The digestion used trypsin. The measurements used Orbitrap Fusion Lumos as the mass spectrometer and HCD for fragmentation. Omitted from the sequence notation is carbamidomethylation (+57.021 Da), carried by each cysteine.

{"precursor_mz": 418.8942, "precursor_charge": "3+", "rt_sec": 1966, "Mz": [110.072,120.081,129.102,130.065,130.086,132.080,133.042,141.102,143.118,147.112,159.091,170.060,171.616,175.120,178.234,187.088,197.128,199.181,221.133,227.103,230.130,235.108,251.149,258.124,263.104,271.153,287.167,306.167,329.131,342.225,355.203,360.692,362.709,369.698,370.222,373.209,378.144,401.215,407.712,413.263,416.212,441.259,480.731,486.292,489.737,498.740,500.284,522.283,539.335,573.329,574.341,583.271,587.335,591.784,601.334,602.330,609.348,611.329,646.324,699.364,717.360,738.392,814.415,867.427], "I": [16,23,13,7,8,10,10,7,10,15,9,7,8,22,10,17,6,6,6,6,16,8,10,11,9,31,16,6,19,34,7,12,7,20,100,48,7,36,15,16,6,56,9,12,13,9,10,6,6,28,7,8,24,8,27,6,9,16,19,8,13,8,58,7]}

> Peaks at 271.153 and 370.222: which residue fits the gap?
The residue mass of valine (V) is 99.068, which matches the gap of 99.069.

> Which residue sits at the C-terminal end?
Lysine, i.e. K.

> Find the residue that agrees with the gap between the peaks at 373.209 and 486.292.
With a residue mass of 113.084, leucine or isoleucine (L/I) matches the gap of 113.083.

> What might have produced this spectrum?
RNVAPACLPEK, 99%

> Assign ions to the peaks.
147.11 is y1, 373.21 is y3, 486.29 is y4, 646.32 is y5, 717.36 is y6, 814.42 is y7, 407.71 is y7^2+, 271.15 is b2, 370.22 is b3, 441.26 is b4, 221.13 is b4^2+, 609.35 is b6, 129.10 is y1-H2O, 130.09 is y1-NH3, 355.20 is y3-H2O, 342.23 is a3, 413.26 is a4, 227.10 is internal PE, 329.13 is internal PAC, 133.04 is C(cam) immonium

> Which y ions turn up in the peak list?
y1, y3, y4, y5, y6 and y7.

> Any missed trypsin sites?
Yes, 1: after R1.

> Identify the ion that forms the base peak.
Peak m/z 370.222 -> b3: the first 3 residues (RNV), charge 1+.

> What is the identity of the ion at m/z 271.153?
At m/z 271.153 the ion is b2, which denotes the first 2 residues (RN), charge 1+.